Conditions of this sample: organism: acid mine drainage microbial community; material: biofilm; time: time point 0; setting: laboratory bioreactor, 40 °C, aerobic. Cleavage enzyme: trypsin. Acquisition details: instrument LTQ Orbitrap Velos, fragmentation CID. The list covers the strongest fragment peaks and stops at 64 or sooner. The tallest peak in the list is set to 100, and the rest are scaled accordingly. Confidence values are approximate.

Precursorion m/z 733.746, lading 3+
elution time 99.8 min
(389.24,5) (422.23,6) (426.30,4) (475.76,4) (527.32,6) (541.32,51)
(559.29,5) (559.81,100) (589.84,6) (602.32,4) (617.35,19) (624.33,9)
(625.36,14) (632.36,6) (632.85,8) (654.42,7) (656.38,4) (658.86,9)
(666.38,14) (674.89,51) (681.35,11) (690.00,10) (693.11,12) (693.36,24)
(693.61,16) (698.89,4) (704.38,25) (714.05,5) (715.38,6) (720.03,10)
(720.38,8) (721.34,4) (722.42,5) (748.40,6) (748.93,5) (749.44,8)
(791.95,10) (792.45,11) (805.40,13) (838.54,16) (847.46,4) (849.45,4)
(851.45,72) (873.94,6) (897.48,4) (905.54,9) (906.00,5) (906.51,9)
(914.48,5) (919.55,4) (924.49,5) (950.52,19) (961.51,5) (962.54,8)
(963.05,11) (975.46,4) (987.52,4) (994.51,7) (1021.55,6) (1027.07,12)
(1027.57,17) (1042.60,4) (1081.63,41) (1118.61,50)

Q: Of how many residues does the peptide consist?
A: The peptide is 20 residues long.

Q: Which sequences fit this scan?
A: KILADLALNQ[Deamidated]PAVFSDLLEK
Chance of being right: 85%
Not ruled out: KILADLALN[Deamidated]QPAVFSDLLEK - 10%

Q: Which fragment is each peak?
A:
y3 389.24
y5 617.35
y6 704.38
y7 851.45
y8 950.52
y8 2+ 475.76
y9 1021.55
y10 1118.61
y10 2+ 559.81
y11 2+ 624.33
y12 2+ 681.35
b4 426.30
b6 654.42
b8 838.54
b10 1081.63
b10 2+ 541.32
b11 2+ 589.84
b12 2+ 625.36
b13 2+ 674.89
b15 2+ 791.95
b16 2+ 849.45
b17 2+ 906.00
b18 2+ 962.54
b19 2+ 1027.07
y19-NH3 2+ 1027.57
b13-NH3 2+ 666.38
b17-NH3 2+ 897.48
b15 2+ M+1 792.45

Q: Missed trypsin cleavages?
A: The enzyme failed to cut after K1, giving a count of 1.